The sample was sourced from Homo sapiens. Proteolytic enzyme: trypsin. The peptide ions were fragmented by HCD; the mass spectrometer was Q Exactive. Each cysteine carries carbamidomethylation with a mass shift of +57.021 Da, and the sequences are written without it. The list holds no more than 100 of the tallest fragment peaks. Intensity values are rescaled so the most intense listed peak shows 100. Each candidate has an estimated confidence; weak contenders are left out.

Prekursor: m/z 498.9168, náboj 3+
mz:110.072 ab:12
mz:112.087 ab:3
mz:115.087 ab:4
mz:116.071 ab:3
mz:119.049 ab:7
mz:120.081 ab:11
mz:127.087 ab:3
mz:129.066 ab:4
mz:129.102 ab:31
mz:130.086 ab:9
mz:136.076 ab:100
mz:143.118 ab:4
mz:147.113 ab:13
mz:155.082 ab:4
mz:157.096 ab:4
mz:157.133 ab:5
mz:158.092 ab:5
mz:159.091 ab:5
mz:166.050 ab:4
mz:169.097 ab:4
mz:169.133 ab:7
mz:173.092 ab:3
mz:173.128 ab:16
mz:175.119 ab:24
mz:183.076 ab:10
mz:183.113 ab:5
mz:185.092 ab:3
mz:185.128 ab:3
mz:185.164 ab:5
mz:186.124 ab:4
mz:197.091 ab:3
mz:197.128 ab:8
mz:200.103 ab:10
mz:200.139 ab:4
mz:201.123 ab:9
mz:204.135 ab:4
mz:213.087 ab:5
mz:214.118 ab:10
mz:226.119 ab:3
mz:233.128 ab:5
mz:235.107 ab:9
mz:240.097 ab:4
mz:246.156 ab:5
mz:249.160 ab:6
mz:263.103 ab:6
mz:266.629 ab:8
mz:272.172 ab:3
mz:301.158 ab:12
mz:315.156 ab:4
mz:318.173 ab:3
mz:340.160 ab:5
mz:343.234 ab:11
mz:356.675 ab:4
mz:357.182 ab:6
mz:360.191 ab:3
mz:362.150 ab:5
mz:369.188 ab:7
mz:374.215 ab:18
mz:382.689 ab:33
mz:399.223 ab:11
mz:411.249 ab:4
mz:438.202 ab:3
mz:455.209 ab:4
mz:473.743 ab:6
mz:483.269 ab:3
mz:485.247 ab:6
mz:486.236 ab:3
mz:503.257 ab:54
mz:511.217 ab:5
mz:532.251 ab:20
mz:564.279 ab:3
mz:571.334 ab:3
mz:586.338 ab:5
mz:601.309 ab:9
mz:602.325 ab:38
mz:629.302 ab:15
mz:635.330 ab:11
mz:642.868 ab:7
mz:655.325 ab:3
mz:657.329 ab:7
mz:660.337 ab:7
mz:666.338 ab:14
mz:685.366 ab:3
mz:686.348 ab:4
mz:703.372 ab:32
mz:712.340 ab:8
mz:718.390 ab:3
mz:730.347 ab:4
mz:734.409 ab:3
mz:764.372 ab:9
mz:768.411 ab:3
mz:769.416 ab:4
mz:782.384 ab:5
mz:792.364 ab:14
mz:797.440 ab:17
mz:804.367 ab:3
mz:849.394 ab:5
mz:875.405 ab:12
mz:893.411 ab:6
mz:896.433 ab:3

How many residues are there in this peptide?
It has 12 residues.

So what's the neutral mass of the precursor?
1493.729 Da, the result of (m/z minus 1.00728) times 3.

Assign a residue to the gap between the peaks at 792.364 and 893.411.
Taking the difference yields 101.047, in agreement with threonine (T), residue mass 101.048.

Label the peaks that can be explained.
  175.119 y1 +R
  246.156 y2 +A
  374.215 y3 +Q
  503.257 y4 +E
  602.325 y5 +V
  703.372 y6 +T
  666.338 y11++
  532.251 b4
  266.629 b4++
  629.302 b5 +P
  315.156 b5++
  792.364 b6 +Y
  893.411 b7 +T
  158.092 y1-NH3
  485.247 y4-H2O
  685.366 y6-H2O
  686.348 y6-NH3
  657.329 y11-H2O++
  875.405 b7-H2O
  438.202 b7-H2O++
  233.128 a2
  601.309 a5
  764.372 a6
  173.128 int TV-CO
  183.113 int TV-H2O
  185.092 int DP-CO
  200.103 int QA
  201.123 int TV
  213.087 int DP
  369.188 int PRD
  730.347 int PRDPYT
  112.087 R-NH3 immonium
  136.076 Y immonium

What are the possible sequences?
YPRDPYTVEQAR
ID confidence: almost certain, 99%
Another precursor seems to contribute: VNFAM(+15.99)NVGK, 2+, precursor 498.25. Ions: y1 147.113, y2 204.135, b2 214.118, y5 564.279, y7 782.384, b8 849.394, y8 896.433